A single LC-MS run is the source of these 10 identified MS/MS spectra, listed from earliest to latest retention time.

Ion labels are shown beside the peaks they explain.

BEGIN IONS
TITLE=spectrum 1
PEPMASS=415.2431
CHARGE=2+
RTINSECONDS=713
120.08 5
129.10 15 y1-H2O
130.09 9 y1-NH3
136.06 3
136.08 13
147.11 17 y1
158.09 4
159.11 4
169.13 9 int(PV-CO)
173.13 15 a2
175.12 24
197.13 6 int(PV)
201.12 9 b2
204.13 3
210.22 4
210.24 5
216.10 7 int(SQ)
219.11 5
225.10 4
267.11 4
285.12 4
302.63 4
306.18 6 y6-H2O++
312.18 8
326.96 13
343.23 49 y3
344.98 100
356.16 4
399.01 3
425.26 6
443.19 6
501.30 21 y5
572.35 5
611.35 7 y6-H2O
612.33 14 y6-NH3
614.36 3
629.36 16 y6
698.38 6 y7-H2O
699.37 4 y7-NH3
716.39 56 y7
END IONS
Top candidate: ISQSAPVK
Reliability: 0.99
Elemental formula: C36H64N10O12 | Order not shown by the fragments: S4-A5, P6-V7

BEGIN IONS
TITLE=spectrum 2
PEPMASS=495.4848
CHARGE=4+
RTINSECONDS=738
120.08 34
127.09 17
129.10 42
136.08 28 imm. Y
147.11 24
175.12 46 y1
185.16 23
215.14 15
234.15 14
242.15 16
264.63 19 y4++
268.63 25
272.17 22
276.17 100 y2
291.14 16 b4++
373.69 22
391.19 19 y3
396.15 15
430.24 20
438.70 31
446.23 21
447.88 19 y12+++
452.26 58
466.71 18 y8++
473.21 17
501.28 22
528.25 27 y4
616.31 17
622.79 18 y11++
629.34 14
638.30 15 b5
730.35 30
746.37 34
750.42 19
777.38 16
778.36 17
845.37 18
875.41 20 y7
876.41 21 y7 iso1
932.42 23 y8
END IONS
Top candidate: KEWHGPPSQGPSYHDTR
Reliability: 0.99
Elemental formula: C87H123N27O27 | Order not shown by the fragments: K1-H4, P7-Q9, P11-Y13

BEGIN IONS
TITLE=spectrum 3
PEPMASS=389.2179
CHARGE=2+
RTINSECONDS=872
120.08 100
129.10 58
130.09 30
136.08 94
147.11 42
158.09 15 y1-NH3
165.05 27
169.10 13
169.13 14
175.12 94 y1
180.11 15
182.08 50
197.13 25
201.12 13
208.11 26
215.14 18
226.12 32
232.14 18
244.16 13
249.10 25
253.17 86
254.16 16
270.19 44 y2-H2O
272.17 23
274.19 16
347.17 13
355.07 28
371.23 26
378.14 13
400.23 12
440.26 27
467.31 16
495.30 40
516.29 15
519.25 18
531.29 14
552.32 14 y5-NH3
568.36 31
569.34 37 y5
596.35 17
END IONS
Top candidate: (pyro)-QPPPSIR
Reliability: 0.90
Elemental formula: C35H56N10O10 | Order not shown by the fragments: Q1-P2, P3-I6

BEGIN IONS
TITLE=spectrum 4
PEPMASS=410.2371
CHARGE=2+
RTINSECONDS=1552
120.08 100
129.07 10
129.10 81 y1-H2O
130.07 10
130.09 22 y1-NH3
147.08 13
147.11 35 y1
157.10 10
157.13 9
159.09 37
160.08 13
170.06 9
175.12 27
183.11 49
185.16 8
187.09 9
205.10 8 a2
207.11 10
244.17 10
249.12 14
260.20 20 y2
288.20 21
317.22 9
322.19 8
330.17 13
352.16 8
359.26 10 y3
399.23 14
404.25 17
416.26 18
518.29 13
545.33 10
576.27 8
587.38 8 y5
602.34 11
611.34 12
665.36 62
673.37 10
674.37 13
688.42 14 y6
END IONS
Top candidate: MTEVVLK
Reliability: 0.99
Elemental formula: C36H66N8O11S | Order not shown by the fragments: E3-V4

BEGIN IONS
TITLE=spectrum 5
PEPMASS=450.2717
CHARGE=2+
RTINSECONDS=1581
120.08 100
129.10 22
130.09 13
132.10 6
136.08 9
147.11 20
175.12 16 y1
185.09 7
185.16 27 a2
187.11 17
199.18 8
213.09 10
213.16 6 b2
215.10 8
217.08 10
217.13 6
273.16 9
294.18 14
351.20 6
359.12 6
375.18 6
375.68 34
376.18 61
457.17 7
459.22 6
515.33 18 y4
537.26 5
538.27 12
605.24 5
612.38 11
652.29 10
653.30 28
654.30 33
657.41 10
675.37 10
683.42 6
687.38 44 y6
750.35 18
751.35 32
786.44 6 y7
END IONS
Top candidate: LVGDVIQR
Reliability: 0.99
Elemental formula: C39H70N12O12 | Order not shown by the fragments: G3-D4, V5-Q7

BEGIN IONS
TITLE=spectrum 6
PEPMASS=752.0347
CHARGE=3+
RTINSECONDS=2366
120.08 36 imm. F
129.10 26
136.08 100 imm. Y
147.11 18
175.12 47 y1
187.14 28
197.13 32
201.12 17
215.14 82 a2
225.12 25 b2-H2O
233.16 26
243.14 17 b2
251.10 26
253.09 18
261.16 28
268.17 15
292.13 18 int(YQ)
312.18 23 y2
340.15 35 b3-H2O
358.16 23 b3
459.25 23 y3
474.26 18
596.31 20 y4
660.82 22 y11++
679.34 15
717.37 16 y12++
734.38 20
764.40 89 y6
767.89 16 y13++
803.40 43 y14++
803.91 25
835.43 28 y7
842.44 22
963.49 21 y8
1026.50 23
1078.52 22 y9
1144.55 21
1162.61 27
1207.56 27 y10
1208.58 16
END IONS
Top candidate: ELDYQATLLEDQAPAHFHR
Reliability: 0.99
Elemental formula: C100H148N28O32 | Order not shown by the fragments: E1-L2, Y4-Q5, P14-A15

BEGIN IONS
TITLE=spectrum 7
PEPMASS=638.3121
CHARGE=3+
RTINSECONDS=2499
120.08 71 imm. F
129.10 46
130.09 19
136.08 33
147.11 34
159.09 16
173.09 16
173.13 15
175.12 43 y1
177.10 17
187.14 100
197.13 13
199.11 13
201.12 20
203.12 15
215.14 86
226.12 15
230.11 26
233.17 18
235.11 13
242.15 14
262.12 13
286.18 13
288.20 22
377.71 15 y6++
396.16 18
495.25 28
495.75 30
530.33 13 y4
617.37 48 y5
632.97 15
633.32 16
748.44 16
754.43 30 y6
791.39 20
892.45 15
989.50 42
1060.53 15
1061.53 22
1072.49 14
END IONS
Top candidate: QFHMQLNEMHSLLER
Reliability: 0.90
Elemental formula: C82H129N25O24S2 | Order not shown by the fragments: Q1-M9, L12-E14
Another precursor seems to contribute: TLAPTWEELSK, charge 2, m/z 637.84; its peaks: y1 147.11, b2 215.14, b3 286.18, y6 791.39, y7 892.45, y8 989.50, y9 1060.53

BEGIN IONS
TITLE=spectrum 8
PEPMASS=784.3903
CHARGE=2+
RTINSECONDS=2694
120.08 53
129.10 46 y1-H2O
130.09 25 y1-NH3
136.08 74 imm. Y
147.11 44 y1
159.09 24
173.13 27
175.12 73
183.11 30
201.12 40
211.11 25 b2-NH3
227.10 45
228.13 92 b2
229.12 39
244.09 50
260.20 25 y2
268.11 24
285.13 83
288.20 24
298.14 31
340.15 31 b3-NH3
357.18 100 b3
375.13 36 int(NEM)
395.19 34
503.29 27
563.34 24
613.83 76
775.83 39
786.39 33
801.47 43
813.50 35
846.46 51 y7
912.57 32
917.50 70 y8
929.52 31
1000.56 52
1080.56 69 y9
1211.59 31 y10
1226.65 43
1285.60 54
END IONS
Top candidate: INEMYASLQEELK
Reliability: 0.99
Elemental formula: C68H110N16O24S | Order not shown by the fragments: I1-N2, S7-E11

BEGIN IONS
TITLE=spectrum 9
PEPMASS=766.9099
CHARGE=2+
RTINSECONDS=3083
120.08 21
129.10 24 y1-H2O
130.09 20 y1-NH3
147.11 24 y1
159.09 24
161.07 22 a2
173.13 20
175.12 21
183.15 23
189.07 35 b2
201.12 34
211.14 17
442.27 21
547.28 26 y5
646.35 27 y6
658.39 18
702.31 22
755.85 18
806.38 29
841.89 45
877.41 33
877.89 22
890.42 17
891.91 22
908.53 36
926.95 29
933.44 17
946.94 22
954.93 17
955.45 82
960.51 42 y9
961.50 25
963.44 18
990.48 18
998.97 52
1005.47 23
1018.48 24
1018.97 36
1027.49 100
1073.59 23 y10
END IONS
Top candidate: GMLSAITNVVQNTGK
Reliability: 0.90
Elemental formula: C64H113N19O22S | Order not shown by the fragments: G1-M2, L3-A5, T7-V9, Q11-G14

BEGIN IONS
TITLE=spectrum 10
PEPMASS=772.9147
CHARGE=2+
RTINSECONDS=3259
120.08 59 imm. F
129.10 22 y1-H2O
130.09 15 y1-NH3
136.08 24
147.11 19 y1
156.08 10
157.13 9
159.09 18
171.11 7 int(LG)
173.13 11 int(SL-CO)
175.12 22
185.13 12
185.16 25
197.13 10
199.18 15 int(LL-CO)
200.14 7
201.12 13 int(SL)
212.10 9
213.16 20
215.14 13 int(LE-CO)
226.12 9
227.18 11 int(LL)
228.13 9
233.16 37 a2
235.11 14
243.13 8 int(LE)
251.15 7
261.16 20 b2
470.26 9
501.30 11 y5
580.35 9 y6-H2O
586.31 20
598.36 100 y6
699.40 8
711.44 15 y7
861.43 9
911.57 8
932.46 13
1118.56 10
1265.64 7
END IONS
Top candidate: FLEDESLLPPLGSK
Reliability: 0.90
Elemental formula: C71H113N15O23 | Order not shown by the fragments: F1-L2, E3-L7, P10-S13

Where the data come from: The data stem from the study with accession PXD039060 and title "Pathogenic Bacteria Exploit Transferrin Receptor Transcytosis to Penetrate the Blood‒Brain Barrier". Species sampled: Homo sapiens. Sample details: strain: HBMEC (human brain microvascular endothelial cells). The sample was digested using trypsin. Acquisition: HCD on Q Exactive HF.